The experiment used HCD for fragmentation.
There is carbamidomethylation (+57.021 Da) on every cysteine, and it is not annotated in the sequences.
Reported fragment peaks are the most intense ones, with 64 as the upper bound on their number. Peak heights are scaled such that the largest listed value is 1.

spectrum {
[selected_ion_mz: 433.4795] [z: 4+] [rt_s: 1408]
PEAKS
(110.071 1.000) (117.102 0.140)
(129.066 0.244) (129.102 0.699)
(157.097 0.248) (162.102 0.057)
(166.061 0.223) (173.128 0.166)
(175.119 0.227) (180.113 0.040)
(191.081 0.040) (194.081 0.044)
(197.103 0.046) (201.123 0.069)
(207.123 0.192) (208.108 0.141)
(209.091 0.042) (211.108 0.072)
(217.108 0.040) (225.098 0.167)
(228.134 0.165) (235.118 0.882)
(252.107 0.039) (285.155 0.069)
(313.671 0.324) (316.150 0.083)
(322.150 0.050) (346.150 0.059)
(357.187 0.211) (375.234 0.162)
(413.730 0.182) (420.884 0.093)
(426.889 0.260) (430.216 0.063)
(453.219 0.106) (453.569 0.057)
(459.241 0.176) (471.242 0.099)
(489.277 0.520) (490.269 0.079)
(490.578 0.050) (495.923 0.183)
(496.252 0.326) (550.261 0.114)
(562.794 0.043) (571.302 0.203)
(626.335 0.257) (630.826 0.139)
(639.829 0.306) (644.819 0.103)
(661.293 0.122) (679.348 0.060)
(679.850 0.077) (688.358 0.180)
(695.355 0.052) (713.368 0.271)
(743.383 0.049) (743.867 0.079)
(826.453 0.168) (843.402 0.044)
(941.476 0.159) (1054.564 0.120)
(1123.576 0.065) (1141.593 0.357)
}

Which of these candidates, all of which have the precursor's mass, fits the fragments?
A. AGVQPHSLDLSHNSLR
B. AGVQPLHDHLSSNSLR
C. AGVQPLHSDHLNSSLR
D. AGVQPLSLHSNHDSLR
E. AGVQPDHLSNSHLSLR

Answer: A (AGVQPHSLDLSHNSLR).

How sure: 0.99
Annotation: y(1) at 175.119, y(3) at 375.234, y(4) at 489.277, y(5) at 626.335, y(5)^2 at 313.671, y(6) at 713.368, y(6)^2 at 357.187, y(7) at 826.453, y(7)^2 at 413.730, y(8) at 941.476, y(8)^2 at 471.242, y(9) at 1054.564, y(10) at 1141.593, y(10)^2 at 571.302, y(11)^2 at 639.829, y(11)^3 at 426.889, y(12)^2 at 688.358, y(12)^3 at 459.241, b(2) at 129.066, b(3) at 228.134, y(6)-18 at 695.355, y(10)-18 at 1123.576, y(11)-18^2 at 630.826, y(12)-18^2 at 679.348, y(13)-18^2 at 743.383, y(13)-17^2 at 743.867, int. GV-28 at 129.102, int. GV at 157.097, int. SL-28 at 173.128, int. HS-28 at 197.103, int. SL at 201.123, int. PH-28 at 207.123, int. HS at 225.098, int. PH at 235.118, int. HN at 252.107, int. GVQ at 285.155, int. SLD at 316.150, int. PHS at 322.150, int. PHSLD at 550.261, H immonium at 110.071, y(12)-18^2 iso1 at 679.850